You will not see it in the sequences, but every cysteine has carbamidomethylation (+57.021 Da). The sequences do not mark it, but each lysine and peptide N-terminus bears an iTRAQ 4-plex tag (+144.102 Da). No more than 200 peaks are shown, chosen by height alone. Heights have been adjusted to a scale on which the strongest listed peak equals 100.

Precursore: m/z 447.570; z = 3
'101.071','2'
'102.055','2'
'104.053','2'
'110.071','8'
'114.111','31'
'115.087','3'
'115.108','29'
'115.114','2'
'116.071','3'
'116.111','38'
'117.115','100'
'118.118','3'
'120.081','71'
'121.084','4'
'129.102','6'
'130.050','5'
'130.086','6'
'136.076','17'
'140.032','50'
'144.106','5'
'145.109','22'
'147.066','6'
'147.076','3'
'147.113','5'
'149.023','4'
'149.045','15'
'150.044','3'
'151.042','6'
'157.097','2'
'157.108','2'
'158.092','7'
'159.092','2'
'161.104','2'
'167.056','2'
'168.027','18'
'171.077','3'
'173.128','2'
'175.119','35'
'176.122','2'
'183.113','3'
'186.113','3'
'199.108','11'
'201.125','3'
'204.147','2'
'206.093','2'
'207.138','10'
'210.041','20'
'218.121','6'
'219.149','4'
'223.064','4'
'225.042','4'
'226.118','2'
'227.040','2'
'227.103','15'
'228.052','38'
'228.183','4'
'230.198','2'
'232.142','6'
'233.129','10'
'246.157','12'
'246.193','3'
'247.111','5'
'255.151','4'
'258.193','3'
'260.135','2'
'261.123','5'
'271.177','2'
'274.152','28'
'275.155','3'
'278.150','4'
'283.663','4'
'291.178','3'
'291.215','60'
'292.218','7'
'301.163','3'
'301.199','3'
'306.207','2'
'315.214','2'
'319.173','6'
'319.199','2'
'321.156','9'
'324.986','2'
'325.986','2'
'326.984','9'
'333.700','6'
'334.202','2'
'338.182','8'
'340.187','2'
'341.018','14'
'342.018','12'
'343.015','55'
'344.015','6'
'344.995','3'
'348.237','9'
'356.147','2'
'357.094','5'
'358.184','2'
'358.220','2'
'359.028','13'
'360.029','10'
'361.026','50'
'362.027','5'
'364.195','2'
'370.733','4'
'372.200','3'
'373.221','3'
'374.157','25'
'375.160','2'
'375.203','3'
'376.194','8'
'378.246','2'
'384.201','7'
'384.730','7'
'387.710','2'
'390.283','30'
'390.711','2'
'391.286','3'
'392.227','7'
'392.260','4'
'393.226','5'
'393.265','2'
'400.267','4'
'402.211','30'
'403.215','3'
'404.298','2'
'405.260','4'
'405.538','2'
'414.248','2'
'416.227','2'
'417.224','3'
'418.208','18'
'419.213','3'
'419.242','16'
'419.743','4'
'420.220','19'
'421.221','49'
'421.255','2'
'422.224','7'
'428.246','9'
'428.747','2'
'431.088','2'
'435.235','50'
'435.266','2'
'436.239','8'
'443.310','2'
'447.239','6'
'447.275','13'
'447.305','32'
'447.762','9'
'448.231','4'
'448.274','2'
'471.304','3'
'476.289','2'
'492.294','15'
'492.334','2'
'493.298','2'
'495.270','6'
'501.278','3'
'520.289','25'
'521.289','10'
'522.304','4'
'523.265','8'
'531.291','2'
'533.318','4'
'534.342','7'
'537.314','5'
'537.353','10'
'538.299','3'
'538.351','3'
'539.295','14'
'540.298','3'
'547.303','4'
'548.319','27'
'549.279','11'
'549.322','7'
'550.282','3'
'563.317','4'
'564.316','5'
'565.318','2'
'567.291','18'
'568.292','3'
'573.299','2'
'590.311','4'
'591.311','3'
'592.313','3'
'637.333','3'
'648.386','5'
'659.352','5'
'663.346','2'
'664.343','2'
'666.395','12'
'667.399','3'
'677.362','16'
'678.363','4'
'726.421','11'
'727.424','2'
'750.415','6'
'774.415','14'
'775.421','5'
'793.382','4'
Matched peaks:
  102.055 immonium E
  114.111 reporter ion
  115.108 reporter ion
  115.114 reporter ion
  116.111 reporter ion
  117.115 reporter ion
  118.118 reporter ion iso1
  120.081 immonium F
  121.084 immonium F iso1
  136.076 immonium Y
  145.109 intact tag
  157.108 y1-H2O
  158.092 y1-NH3
  175.119 y1
  176.122 y1 iso1
  204.147 a1
  218.121 y3^2+
  232.142 b1
  291.178 a2
  301.163 b2-H2O
  319.173 b2
  321.156 y2-NH3
  338.182 y2
  340.187 internal-PEL
  387.710 y6^2+
  392.227 a3
  402.211 b3-H2O
  403.215 b3-H2O iso1
  417.224 y3-H2O
  418.208 y3-NH3
  419.213 y3-NH3 iso1
  420.220 b3
  435.235 y3
  436.239 y3 iso1
  531.291 y4-NH3
  539.295 a4
  540.298 a4 iso1
  548.319 y4
  549.279 b4-H2O
  549.322 y4 iso1
  550.282 b4-H2O iso1
  567.291 b4
  568.292 b4 iso1
  659.352 y5-H2O
  677.362 y5
  678.363 y5 iso1
  774.415 y6
  775.421 y6 iso1
  793.382 b6
Leading candidate: SSTFPELPYR (very high)
PTMs: only the fixed ones
Molecular formula: C59[13C]3H93N14[15N]O18
Calculated monoisotopic mass: 1339.6894 Da
Share of listed intensity explained: 38%
Protein: Phenylalanine--tRNA ligase beta subunit (Farsb, Q9WUA2)
Residues: 296-305
Taxon: Mus musculus
Observed mass: 1339.688 Da
Order not fixed by the main ion series: none

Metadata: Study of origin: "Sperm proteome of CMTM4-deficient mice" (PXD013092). Sample origin: Mus musculus. Recorded for this sample: material: sperm; itraq mix: Cmtm4 knockout and wild type. Peptides were generated by digestion with trypsin. Acquisition instrument: Q Exactive.